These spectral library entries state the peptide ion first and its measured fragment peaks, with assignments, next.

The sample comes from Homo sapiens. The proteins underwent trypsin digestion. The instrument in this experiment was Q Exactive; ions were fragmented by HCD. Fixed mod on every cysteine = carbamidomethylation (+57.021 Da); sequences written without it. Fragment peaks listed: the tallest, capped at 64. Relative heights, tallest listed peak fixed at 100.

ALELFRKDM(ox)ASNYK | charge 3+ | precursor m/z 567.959
101.071 4
102.055 8 Imm-E
110.071 12
120.081 9 Imm-F
129.102 55 y1-H2O
130.086 28 y1-NH3
133.043 6
136.076 18 Imm-Y
147.113 48 y1
157.133 100 a2
175.119 4
185.128 37 b2
204.080 6
215.139 18 internal LE-CO
218.150 13
232.075 4
234.145 3
243.134 11 internal LE
244.165 4
260.197 8
310.176 12 y2
314.170 10 b3
331.234 10
394.716 4
402.650 7
424.219 4 y3
480.267 4
500.582 4
506.584 5 y12+++
511.248 6 y4
535.322 5
535.823 9
544.279 10 y13+++
559.249 5
582.285 4 y5
606.311 11 y10-CH4SO++
638.310 17 y10++
640.324 4
654.334 4
662.853 23 y11-CH4SO++
665.324 6 y6-CH4SO
686.335 4 y11-NH3++
694.852 27 y11++
696.853 4 b12++
709.855 4
718.369 13
718.865 14
721.370 5
727.374 60 y12-CH4SO++
729.318 5 y6
729.880 4
750.367 12 y12-H2O++
750.866 13 y12-NH3++
759.373 59 y12++
783.916 8 y13-CH4SO++
789.425 7
804.292 27
815.915 6 y13++
876.354 7
903.450 7
917.376 13
960.425 6
988.414 17
1007.435 4
Probability: 99%

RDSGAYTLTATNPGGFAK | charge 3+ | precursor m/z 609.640
102.055 8
110.071 12
120.081 24 Imm-F
129.102 31 y1-H2O
130.086 8 y1-NH3
136.075 31 Imm-Y
145.097 7 internal TA-CO
147.113 12 y1
165.102 9
173.092 8 internal TA
175.119 11
185.165 11
187.144 10 internal TL-CO
197.128 8 internal TL-H2O
204.135 6
215.139 8 internal TL
218.150 9 y2
276.134 11 internal GFA
283.176 9
298.175 8
331.176 7
353.168 7
359.170 7 b3
367.166 23 b7-H2O++
376.172 15 b7++
409.710 10
422.239 7 y4
422.275 7
423.709 7 b8-H2O++
430.207 10 internal PGGFA
465.225 7
474.232 17 b9-H2O++
479.260 7 y5
479.296 18
483.237 8 b9++
487.224 34 b5
495.753 11
509.757 7
524.318 13
564.386 7
576.313 100 y6
592.380 31
622.293 12 a6
631.387 11
650.287 60 b6
685.434 31
690.356 24 y7
707.305 14
723.340 14 b15-NH3++
732.436 6
733.324 52 b7-H2O
751.334 77 b7
791.403 46 y8
826.911 12
836.424 17 a8
844.429 7 y9-H2O
862.439 36 y9
864.419 34 b8
945.477 10 y10-H2O
947.455 16 b9-H2O
963.487 46 y10
965.471 8 b9
1015.466 7
1076.574 6 y11
Probability: 99%